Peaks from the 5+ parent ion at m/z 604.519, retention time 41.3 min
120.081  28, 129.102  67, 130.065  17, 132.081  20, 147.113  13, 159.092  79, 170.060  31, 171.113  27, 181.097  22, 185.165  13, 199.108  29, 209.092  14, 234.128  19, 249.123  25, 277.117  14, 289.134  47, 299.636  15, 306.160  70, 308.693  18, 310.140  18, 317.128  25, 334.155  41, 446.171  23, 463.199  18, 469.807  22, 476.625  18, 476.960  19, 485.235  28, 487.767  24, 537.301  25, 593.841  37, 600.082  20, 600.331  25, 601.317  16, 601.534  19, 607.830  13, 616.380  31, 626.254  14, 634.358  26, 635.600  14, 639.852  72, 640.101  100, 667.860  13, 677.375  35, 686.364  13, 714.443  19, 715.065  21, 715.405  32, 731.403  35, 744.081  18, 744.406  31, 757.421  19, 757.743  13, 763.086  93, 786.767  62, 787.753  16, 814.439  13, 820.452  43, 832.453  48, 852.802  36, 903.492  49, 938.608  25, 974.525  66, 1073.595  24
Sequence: WFEPTAGSLEAMRDLKLVAATDAERLK
Estimated probability: 0.99
Modifications: none
Chemical formula: C134H216N36O41S
Calculated mass: 3017.5644 Da
Matched intensity: 62%
Protein match: Uncharacterized protein (Amuc_1473, B2UL22)
Residues: 287-313
Residues the ladder does not order: W1-F2, A11-D14, L15-K16, A23-L26
Annotation:
120.081  28 [Imm-F], 129.102  67 [y(1)-H2O], 130.065  17 [?], 132.081  20 [?], 147.113  13 [y(1)], 159.092  79 [Imm-W], 170.060  31 [?], 171.113  27 [internal VA], 181.097  22 [internal PT-H2O], 185.165  13 [?], 199.108  29 [internal PT], 209.092  14 [?], 234.128  19 [?], 249.123  25 [internal FE-CO], 277.117  14 [internal FE], 289.134  47 [?], 299.636  15 [?], 306.160  70 [a(2)], 308.693  18 [y(5)++], 310.140  18 [?], 317.128  25 [?], 334.155  41 [b(2)], 446.171  23 [?], 463.199  18 [b(3)], 469.807  22 [?], 476.625  18 [y(13)+++], 476.960  19 [y(13)+++ isotope], 485.235  28 [?], 487.767  24 [y(9)++], 537.301  25 [y(10)++], 593.841  37 [y(11)++], 600.082  20 [?], 600.331  25 [?], 601.317  16 [?], 601.534  19 [?], 607.830  13 [?], 616.380  31 [y(5)], 626.254  14 [?], 634.358  26 [y(17)+++], 635.600  14 [?], 639.852  72 [?], 640.101  100 [?], 667.860  13 [?], 677.375  35 [y(18)+++], 686.364  13 [?], 714.443  19 [?], 715.065  21 [y(19)+++], 715.405  32 [y(19)+++ isotope], 731.403  35 [y(6)], 744.081  18 [y(20)+++], 744.406  31 [?], 757.421  19 [?], 757.743  13 [?], 763.086  93 [y(21)+++], 786.767  62 [y(22)+++], 787.753  16 [?], 814.439  13 [y(7)-H2O], 820.452  43 [y(23)+++], 832.453  48 [y(7)], 852.802  36 [y(24)+++], 903.492  49 [y(8)], 938.608  25 [?], 974.525  66 [y(9)], 1073.595  24 [y(10)]

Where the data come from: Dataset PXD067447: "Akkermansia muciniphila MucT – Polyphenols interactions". The material is from Akkermansia muciniphila ATCC BAA-835. Protease for the digest: trypsin. Precursors were fragmented using HCD; instrument: Orbitrap Exploris 480.